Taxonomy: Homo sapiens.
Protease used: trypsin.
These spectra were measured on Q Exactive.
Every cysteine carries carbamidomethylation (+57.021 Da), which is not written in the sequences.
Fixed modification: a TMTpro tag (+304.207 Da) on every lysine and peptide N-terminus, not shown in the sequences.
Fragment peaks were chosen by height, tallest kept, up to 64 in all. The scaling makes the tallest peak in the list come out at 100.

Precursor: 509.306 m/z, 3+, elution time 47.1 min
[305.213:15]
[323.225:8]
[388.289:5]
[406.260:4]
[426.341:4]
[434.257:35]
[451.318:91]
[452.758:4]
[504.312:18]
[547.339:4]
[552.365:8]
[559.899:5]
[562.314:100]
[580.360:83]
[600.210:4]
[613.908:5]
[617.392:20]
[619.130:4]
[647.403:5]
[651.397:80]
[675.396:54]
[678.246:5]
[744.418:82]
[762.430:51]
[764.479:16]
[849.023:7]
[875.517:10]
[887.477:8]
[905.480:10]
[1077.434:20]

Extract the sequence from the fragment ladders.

From precursor m/z 509.306 and charge 3+, the neutral mass comes to 1524.896 Da.

The y ions, taken from the C-terminus, build up from water plus a proton (19.018):
y1 451.318: +432.300 = K(+304.21)
y2 580.360: +129.042 = E
y3 651.397: +71.037 = A
y4 764.479: +113.082 = L/I
Remaining mass between the last y ion and MH+: 761.42 = a gap of unknown composition

Here is the b series, read from the N-terminus and starting from a proton (1.007):
b1 434.257: +433.250 = E with the terminal +304.21
b2 562.314: +128.057 = Q
b3 675.396: +113.082 = L/I
b4 762.430: +87.034 = S
b5 875.517: +113.087 = L/I
The whole peptide (MH+ - H2O) lies 632.38 above the last b ion, matching a gap of unknown composition

We match the spectrum to EQISLAEK, calculated mass 1524.901 Da. The mass differences alone cannot distinguish L from I.

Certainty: secure, 99%
Ions assigned: 305.213 whole tag, 406.260 a1+, 434.257 b1+, 451.318 y1+, 562.314 b2+, 580.360 y2+, 647.403 a3+, 651.397 y3+, 675.396 b3+, 744.418 b4-H2O+, 762.430 b4+, 764.479 y4+, 875.517 b5+